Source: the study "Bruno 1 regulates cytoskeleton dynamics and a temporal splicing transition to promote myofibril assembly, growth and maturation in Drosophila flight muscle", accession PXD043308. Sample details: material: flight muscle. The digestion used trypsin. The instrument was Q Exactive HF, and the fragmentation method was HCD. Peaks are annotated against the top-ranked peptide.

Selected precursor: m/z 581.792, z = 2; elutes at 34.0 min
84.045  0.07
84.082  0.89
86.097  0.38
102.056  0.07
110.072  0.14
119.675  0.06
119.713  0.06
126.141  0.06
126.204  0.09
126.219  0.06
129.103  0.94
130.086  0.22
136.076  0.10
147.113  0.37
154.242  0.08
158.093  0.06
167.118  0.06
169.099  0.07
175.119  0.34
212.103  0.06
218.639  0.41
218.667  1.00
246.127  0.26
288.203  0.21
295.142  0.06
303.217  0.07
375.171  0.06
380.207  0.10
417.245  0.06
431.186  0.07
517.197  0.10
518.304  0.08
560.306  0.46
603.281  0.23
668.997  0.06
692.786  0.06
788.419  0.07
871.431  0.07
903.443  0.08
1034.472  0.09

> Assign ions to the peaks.
147.11 (y1 +K); 560.31 (y5); 788.42 (y7 +ID); 903.44 (y8 +D); 1034.47 (y9 +M); 375.17 (b3 +KMD); 603.28 (b5 +ID); 129.10 (y1-H2O); 130.09 (y1-NH3); 84.08 (imm K-NH3); 86.10 (imm L/I)

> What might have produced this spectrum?
KMDIDPTNTK - very high, 99%

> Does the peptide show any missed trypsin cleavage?
1; cleavage was missed after K1.

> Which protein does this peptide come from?
Actin-related protein 2 (Arp2, P45888), residues 102 to 111.

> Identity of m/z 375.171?
That peak, m/z 375.171, is b3: the first 3 residues (KMD), charge 1+.

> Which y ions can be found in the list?
y1, y5, y7, y8 and y9.